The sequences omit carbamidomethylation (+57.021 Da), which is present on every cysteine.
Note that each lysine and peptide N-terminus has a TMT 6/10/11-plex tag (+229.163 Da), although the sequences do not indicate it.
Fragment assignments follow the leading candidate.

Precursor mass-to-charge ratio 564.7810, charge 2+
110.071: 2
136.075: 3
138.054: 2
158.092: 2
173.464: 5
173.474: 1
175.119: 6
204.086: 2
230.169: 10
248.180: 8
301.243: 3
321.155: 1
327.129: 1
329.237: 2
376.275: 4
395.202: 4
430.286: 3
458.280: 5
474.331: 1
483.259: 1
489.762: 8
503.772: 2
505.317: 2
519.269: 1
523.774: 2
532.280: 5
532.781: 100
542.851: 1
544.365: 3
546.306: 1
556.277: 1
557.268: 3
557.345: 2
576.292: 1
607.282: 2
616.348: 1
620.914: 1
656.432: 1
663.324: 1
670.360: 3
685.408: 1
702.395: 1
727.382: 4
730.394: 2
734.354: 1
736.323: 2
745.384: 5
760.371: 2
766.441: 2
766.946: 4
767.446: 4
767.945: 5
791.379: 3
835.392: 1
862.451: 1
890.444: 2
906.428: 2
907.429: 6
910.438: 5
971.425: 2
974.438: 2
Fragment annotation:
| m/z | ion |
|---|---|
| 175.119 | y1 +R |
| 395.202 | y3 +GY |
| 329.237 | b1 +V |
| 458.280 | b2 +E |
| 734.354 | b4 +M(ox)E |
| 791.379 | b5 +G |
| 158.092 | y1-NH3 |
| 321.155 | y2-NH3 |
| 607.282 | y5-CH4SO |
| 736.323 | y6-CH4SO |
| 670.360 | b4-CH4SO |
| 727.382 | b5-CH4SO |
| 890.444 | b6-CH4SO |
| 301.243 | a1 |
| 430.286 | a2 |
| 532.781 | parent-CH4SO 2+ |
| 136.075 | Y immonium |
| 230.169 | tag ion |
Candidate sequences: {"VEM(ox)EGYR": "90%"}
Monoisotopic mass: 1127.5484 Da
Precursor mass error: -0.8 ppm
Bond coverage: 5 of 6
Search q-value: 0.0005
Protein match: UDP-glucose-glycoprotein glucosyltransferase-like protein (CTHT_0048990, G0SB58)
Precursor neutral mass: 1127.547 Da
Order not shown by the fragments: M3-E4

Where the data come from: The sample was sourced from Thermochaetoides thermophila. Conditions of this sample: strain: CGMCC 3.17990; material: mycelium; medium: CCM medium; time: 3 days growth; temperature: 30, 50 and 55 °C mixed in one TMT set; fraction: 8. Protease for the digest: trypsin. The measurements used Q Exactive Plus as the mass spectrometer and HCD for fragmentation.